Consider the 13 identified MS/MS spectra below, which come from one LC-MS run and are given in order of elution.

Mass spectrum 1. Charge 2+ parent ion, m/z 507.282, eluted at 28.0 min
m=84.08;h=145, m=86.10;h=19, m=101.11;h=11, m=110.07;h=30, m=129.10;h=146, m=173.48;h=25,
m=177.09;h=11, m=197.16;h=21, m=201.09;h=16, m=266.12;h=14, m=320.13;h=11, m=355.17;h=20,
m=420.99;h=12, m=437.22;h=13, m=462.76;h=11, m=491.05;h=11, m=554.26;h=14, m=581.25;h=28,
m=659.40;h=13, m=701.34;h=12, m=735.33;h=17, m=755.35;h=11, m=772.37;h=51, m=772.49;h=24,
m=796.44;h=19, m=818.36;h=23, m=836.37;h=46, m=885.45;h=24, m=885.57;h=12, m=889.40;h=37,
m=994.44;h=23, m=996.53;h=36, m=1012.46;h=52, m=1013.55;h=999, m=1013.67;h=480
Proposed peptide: KLAFAQHQA (fairly confident)
Theoretical neutral mass: 1012.5454 Da; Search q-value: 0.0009
Explained peaks: 355.17 -> y(3); 554.26 -> y(5); 701.34 -> y(6); 772.37 -> y(7); 885.45 -> y(8); 796.44 -> b(7); 462.76 -> b(8) 2+; 201.09 -> y(2)-NH3; 755.35 -> y(7)-NH3; 101.11 -> a(1); 1013.55 -> precursor; 84.08 -> imm. K-NH3; 86.10 -> imm. L/I; 110.07 -> imm. H

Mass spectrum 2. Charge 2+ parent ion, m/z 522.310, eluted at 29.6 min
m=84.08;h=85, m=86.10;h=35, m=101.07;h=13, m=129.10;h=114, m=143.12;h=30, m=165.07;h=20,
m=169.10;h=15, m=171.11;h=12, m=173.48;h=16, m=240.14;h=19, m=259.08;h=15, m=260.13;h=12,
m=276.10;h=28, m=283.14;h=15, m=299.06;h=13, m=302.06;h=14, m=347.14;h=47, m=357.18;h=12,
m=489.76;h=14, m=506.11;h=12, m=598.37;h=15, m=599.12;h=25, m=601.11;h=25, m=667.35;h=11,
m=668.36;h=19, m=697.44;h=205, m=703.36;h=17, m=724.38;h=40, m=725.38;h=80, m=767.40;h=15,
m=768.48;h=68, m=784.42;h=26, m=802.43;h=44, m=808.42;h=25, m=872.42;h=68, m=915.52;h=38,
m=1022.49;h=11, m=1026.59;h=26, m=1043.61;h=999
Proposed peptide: KLVEGQEKL (fairly confident)
Theoretical neutral mass: 1042.6023 Da; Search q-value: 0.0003
Explained peaks: 703.36 -> y(6); 802.43 -> y(7); 915.52 -> y(8); 784.42 -> b(7); 767.40 -> b(7)-NH3; 1043.61 -> precursor; 84.08 -> imm. K-NH3; 86.10 -> imm. L/I; 101.07 -> imm. Q

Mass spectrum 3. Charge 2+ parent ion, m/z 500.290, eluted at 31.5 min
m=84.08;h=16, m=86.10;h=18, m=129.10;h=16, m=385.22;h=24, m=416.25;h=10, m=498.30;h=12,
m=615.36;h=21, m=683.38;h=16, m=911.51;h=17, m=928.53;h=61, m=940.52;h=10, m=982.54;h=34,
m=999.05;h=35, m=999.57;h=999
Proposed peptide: RIDIANARA (fairly confident)
Theoretical neutral mass: 998.5621 Da; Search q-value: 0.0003
Explained peaks: 615.36 -> y(6); 385.22 -> b(3); 498.30 -> b(4); 683.38 -> b(6); 999.57 -> precursor; 86.10 -> imm. L/I

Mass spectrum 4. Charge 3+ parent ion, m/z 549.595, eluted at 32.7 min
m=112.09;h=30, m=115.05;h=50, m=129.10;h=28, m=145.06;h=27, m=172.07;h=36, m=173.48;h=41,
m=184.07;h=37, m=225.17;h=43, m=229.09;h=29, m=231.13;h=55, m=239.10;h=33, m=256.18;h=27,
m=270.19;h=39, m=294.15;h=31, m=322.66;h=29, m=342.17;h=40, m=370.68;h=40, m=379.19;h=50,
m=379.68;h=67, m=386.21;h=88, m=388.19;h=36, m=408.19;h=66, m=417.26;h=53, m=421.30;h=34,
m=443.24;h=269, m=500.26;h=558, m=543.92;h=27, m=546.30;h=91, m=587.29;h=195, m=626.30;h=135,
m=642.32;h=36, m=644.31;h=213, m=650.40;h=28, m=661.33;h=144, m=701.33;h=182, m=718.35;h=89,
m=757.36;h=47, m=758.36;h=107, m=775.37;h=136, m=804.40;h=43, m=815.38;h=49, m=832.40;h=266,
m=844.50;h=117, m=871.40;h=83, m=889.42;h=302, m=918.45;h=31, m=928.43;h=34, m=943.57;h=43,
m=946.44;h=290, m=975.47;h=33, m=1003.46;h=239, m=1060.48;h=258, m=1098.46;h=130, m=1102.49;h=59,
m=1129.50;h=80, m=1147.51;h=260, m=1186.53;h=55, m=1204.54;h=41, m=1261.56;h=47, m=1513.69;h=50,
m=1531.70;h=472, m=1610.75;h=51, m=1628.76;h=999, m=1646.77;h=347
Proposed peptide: RLFEDGGGGGGGSGGGGRP (confident)
Theoretical neutral mass: 1645.7557 Da; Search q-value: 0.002
Explained peaks: 386.21 -> y(4); 443.24 -> y(5); 500.26 -> y(6); 587.29 -> y(7); 294.15 -> y(7) 2+; 644.31 -> y(8); 322.66 -> y(8) 2+; 701.33 -> y(9); 758.36 -> y(10); 379.68 -> y(10) 2+; 815.38 -> y(11); 408.19 -> y(11) 2+; 270.19 -> b(2); 417.26 -> b(3); 546.30 -> b(4); 661.33 -> b(5); 718.35 -> b(6); 775.37 -> b(7); 388.19 -> b(7) 2+; 832.40 -> b(8); 889.42 -> b(9); 946.44 -> b(10); 1003.46 -> b(11); 1060.48 -> b(12); 1147.51 -> b(13); 1204.54 -> b(14); 1261.56 -> b(15); 1531.70 -> b(18); 626.30 -> y(8)-H2O; 342.17 -> y(9)-H2O 2+; 370.68 -> y(10)-H2O 2+; 757.36 -> b(7)-H2O; 379.19 -> b(7)-H2O 2+; 871.40 -> b(9)-H2O; 928.43 -> b(10)-H2O; 1129.50 -> b(13)-H2O; 1186.53 -> b(14)-H2O; 1513.69 -> b(18)-H2O; 804.40 -> a(8); 918.45 -> a(10); 975.47 -> a(11); 1646.77 -> precursor; 115.05 -> int. GG; 145.06 -> int. GS; 172.07 -> int. GGG; 229.09 -> int. GGGG; 112.09 -> imm. R-NH3

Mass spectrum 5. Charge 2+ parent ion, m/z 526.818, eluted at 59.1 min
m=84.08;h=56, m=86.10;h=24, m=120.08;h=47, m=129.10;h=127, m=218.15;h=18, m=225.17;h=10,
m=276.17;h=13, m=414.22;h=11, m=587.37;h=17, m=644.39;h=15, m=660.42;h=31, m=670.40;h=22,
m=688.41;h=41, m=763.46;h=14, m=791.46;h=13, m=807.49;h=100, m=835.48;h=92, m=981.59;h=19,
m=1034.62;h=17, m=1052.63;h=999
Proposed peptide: RIFIGTFKA (fairly confident)
Theoretical neutral mass: 1051.6179 Da; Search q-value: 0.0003
Explained peaks: 218.15 -> y(2); 587.37 -> b(5); 688.41 -> b(6); 835.48 -> b(7); 670.40 -> b(6)-H2O; 660.42 -> a(6); 807.49 -> a(7); 1052.63 -> precursor; 84.08 -> imm. K-NH3; 86.10 -> imm. L/I; 120.08 -> imm. F

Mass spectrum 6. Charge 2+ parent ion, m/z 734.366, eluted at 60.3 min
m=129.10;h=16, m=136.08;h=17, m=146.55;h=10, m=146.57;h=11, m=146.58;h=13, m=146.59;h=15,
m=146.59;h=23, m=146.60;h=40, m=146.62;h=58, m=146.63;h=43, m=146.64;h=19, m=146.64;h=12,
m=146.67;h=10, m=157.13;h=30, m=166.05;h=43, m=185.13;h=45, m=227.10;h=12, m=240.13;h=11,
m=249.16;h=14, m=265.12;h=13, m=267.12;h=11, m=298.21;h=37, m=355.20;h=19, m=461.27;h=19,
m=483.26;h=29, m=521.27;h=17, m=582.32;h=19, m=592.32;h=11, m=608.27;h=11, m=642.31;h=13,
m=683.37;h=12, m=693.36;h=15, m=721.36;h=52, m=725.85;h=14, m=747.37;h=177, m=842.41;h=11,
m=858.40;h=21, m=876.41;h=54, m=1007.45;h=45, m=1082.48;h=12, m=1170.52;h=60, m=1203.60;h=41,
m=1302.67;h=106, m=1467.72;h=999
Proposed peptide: ALIYMEPEKQVM[Oxidation] (confident)
Theoretical neutral mass: 1466.7149 Da; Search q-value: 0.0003
Explained peaks: 166.05 -> y(1); 265.12 -> y(2); 521.27 -> y(4); 747.37 -> y(6); 876.41 -> y(7); 1007.45 -> y(8); 1170.52 -> y(9); 642.31 -> y(10) 2+; 185.13 -> b(2); 298.21 -> b(3); 461.27 -> b(4); 592.32 -> b(5); 721.36 -> b(6); 1203.60 -> b(10); 1302.67 -> b(11); 683.37 -> y(6)-CH4SO; 858.40 -> y(7)-H2O; 157.13 -> a(2); 693.36 -> a(6); 725.85 -> precursor-NH3 2+; 1467.72 -> precursor; 355.20 -> int. PEK; 483.26 -> int. PEKQ; 582.32 -> int. PEKQV; 136.08 -> imm. Y

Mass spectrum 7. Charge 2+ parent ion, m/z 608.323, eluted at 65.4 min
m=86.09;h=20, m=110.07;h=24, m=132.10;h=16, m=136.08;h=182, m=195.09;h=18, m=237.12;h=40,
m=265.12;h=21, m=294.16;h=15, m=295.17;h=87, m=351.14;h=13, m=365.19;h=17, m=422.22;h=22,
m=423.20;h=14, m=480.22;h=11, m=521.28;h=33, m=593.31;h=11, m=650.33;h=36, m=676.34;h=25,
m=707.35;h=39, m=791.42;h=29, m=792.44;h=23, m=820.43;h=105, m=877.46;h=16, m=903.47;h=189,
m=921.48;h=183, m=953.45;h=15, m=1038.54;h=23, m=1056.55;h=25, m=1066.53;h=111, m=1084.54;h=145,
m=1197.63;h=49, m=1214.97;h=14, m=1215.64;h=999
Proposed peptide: VQHGVEGLTYL (confident)
Theoretical neutral mass: 1214.6295 Da; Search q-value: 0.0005
Explained peaks: 132.10 -> y(1); 295.17 -> y(2); 365.19 -> b(3); 422.22 -> b(4); 521.28 -> b(5); 650.33 -> b(6); 707.35 -> b(7); 820.43 -> b(8); 921.48 -> b(9); 1084.54 -> b(10); 903.47 -> b(9)-H2O; 1066.53 -> b(10)-H2O; 792.44 -> a(8); 1056.55 -> a(10); 1215.64 -> precursor; 195.09 -> int. HG; 237.12 -> int. TY-CO; 265.12 -> int. TY; 294.16 -> int. HGV; 423.20 -> int. HGVE; 110.07 -> imm. H; 136.08 -> imm. Y

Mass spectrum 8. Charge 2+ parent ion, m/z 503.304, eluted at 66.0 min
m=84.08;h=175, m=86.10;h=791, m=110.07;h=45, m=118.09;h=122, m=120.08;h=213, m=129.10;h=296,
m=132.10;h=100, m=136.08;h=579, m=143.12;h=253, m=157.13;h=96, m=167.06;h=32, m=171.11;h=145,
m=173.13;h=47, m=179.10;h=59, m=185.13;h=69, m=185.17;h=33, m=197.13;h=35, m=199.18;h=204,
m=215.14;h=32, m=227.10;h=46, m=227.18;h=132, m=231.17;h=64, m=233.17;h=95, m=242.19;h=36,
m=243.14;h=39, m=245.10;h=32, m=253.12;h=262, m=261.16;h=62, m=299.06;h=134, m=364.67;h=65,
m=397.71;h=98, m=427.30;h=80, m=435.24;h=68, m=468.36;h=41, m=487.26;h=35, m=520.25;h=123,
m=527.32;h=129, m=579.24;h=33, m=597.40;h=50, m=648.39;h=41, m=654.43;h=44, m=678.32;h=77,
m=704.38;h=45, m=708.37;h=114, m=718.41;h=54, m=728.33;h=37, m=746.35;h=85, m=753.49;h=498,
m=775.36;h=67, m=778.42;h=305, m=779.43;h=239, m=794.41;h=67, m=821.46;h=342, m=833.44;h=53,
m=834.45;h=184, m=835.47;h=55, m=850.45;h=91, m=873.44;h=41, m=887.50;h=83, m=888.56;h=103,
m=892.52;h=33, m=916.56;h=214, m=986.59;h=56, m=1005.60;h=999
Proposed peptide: LLKIEGVYA (confident)
Theoretical neutral mass: 1004.5906 Da; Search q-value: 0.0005
Explained peaks: 253.12 -> y(2); 779.43 -> y(7); 892.52 -> y(8); 227.18 -> b(2); 468.36 -> b(4); 597.40 -> b(5); 654.43 -> b(6); 753.49 -> b(7); 916.56 -> b(8); 520.25 -> y(5)-H2O; 199.18 -> a(2); 888.56 -> a(8); 1005.60 -> precursor; 84.08 -> imm. K-NH3; 86.10 -> imm. L/I; 136.08 -> imm. Y

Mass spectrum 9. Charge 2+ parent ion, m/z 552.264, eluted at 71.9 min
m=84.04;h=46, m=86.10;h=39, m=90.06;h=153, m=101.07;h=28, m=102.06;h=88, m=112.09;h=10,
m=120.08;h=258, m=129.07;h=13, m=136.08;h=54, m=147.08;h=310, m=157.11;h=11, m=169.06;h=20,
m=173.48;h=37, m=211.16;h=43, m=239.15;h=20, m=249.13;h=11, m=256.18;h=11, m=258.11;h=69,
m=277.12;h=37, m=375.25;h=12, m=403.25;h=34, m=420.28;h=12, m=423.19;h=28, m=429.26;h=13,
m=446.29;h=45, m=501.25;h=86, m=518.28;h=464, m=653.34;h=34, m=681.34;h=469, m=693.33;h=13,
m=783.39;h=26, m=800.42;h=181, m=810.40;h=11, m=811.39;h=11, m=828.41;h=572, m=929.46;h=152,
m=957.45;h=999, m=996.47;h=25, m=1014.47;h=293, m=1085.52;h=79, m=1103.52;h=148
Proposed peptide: RVFDYFEGA (confident)
Theoretical neutral mass: 1102.5084 Da; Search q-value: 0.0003
Explained peaks: 90.06 -> y(1); 147.08 -> y(2); 423.19 -> y(4); 256.18 -> b(2); 403.25 -> b(3); 518.28 -> b(4); 681.34 -> b(5); 828.41 -> b(6); 957.45 -> b(7); 1014.47 -> b(8); 129.07 -> y(2)-H2O; 258.11 -> y(3)-H2O; 239.15 -> b(2)-NH3; 501.25 -> b(4)-NH3; 810.40 -> b(6)-H2O; 811.39 -> b(6)-NH3; 996.47 -> b(8)-H2O; 375.25 -> a(3); 653.34 -> a(5); 800.42 -> a(6); 929.46 -> a(7); 1103.52 -> precursor; 249.13 -> int. FE-CO; 277.12 -> int. FE; 84.04 -> imm. E-H2O; 102.06 -> imm. E; 112.09 -> imm. R-NH3; 120.08 -> imm. F; 136.08 -> imm. Y

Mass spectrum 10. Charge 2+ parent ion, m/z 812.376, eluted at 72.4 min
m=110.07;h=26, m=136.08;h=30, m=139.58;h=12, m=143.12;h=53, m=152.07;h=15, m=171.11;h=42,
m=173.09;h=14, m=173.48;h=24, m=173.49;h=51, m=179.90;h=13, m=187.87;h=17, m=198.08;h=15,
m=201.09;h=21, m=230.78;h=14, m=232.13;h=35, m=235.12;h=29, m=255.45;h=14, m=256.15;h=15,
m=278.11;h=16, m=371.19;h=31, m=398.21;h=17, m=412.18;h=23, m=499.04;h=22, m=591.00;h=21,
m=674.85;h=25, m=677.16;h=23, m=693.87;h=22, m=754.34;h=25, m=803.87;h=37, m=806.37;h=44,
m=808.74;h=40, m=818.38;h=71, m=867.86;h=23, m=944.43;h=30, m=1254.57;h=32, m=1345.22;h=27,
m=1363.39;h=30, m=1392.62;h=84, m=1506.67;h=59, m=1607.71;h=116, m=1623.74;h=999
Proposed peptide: GLAEFYHPGQEYNV (fairly confident)
Theoretical neutral mass: 1622.7365 Da; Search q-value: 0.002
Explained peaks: 232.13 -> y(2); 806.37 -> y(7); 171.11 -> b(2); 371.19 -> b(4); 818.38 -> b(7); 1392.62 -> b(12); 1506.67 -> b(13); 143.12 -> a(2); 1623.74 -> precursor; 412.18 -> int. PGQE; 110.07 -> imm. H; 136.08 -> imm. Y

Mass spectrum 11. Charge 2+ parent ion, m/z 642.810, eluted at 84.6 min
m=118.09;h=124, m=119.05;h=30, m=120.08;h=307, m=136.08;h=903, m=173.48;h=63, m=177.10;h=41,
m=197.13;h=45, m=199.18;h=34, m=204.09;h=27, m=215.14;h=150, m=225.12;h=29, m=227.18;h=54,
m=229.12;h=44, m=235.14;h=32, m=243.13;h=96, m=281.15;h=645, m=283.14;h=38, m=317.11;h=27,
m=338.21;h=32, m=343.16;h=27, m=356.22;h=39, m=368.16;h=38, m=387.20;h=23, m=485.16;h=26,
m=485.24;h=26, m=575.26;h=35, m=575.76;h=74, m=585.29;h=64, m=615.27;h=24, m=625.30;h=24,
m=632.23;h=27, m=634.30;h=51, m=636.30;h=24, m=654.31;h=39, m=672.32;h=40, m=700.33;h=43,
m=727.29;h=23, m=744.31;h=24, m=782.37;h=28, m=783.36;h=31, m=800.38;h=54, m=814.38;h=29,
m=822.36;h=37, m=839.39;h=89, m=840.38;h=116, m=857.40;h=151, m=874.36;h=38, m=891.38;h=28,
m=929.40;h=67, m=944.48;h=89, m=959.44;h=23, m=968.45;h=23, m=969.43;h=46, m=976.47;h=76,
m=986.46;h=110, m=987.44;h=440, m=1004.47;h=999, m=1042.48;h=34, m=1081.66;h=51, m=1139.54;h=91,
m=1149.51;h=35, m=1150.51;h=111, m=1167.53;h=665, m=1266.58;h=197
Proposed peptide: EIIDNSQGFYV (confident)
Theoretical neutral mass: 1283.6034 Da; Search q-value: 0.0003
Explained peaks: 118.09 -> y(1); 281.15 -> y(2); 485.24 -> y(4); 700.33 -> y(6); 814.38 -> y(7); 929.40 -> y(8); 1042.48 -> y(9); 243.13 -> b(2); 356.22 -> b(3); 585.29 -> b(5); 672.32 -> b(6); 800.38 -> b(7); 857.40 -> b(8); 1004.47 -> b(9); 1167.53 -> b(10); 225.12 -> b(2)-H2O; 338.21 -> b(3)-H2O; 654.31 -> b(6)-H2O; 782.37 -> b(7)-H2O; 783.36 -> b(7)-NH3; 839.39 -> b(8)-H2O; 840.38 -> b(8)-NH3; 986.46 -> b(9)-H2O; 987.44 -> b(9)-NH3; 1149.51 -> b(10)-H2O; 1150.51 -> b(10)-NH3; 215.14 -> a(2); 976.47 -> a(9); 1139.54 -> a(10); 634.30 -> precursor-NH3 2+; 199.18 -> int. II-CO; 227.18 -> int. II; 229.12 -> int. ID; 317.11 -> int. DNS; 343.16 -> int. IDN; 368.16 -> int. GFY; 120.08 -> imm. F; 136.08 -> imm. Y

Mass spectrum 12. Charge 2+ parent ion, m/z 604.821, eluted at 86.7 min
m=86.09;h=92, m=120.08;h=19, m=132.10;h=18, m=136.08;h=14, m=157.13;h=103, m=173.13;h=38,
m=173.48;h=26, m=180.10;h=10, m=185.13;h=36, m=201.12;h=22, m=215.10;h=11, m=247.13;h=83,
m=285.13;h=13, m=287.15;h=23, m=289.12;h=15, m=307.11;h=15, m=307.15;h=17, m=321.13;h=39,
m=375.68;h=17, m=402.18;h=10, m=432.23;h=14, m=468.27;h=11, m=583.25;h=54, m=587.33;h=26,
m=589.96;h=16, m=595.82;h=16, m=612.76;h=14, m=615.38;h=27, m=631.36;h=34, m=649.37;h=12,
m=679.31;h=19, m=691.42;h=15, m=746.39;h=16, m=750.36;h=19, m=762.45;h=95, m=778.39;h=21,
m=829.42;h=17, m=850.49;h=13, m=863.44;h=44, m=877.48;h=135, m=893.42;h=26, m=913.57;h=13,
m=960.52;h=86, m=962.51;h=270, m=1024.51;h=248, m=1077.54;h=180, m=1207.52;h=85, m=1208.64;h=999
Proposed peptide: AIM[Oxidation]DFRLVDL (confident)
Theoretical neutral mass: 1207.6271 Da; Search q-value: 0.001
Explained peaks: 132.10 -> y(1); 247.13 -> y(2); 615.38 -> y(5); 762.45 -> y(6); 877.48 -> y(7); 1024.51 -> y(8); 185.13 -> b(2); 750.36 -> b(6); 375.68 -> b(6) 2+; 863.44 -> b(7); 432.23 -> b(7) 2+; 962.51 -> b(8); 1077.54 -> b(9); 960.52 -> y(8)-CH4SO; 157.13 -> a(2); 595.82 -> precursor-H2O 2+; 1208.64 -> precursor; 215.10 -> int. VD; 86.09 -> imm. L/I; 120.08 -> imm. F

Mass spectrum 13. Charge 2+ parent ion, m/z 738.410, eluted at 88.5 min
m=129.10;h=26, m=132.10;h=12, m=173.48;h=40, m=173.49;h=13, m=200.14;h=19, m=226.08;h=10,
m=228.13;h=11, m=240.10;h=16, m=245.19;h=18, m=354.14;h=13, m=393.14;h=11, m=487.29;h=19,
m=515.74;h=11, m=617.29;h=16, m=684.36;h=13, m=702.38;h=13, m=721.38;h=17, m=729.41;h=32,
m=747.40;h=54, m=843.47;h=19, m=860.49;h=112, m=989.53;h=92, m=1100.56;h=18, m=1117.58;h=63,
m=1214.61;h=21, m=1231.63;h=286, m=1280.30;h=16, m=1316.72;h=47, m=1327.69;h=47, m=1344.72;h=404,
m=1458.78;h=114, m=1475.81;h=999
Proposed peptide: KLYDNLLEQNLI (confident)
Theoretical neutral mass: 1474.8031 Da; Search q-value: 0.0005
Explained peaks: 132.10 -> y(1); 245.19 -> y(2); 487.29 -> y(4); 729.41 -> y(6); 747.40 -> b(6); 860.49 -> b(7); 989.53 -> b(8); 1117.58 -> b(9); 1231.63 -> b(10); 1344.72 -> b(11); 617.29 -> b(5)-NH3; 843.47 -> b(7)-NH3; 1100.56 -> b(9)-NH3; 1214.61 -> b(10)-NH3; 1327.69 -> b(11)-NH3; 1316.72 -> a(11); 1475.81 -> precursor; 200.14 -> int. NL-CO; 228.13 -> int. NL; 393.14 -> int. YDN

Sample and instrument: Sample: Homo sapiens. Sample details: run type: fraction series; strain: SK-N-MC expressing HLA-A*02:01; material: cells; health: Ewing sarcoma; treatment: untreated; extract: HLA class I peptides (bb7.2 immunoprecipitation); fraction: 3. Keep in mind that nobody digested this sample with a protease before measuring it. Instrument for these spectra: Orbitrap Fusion.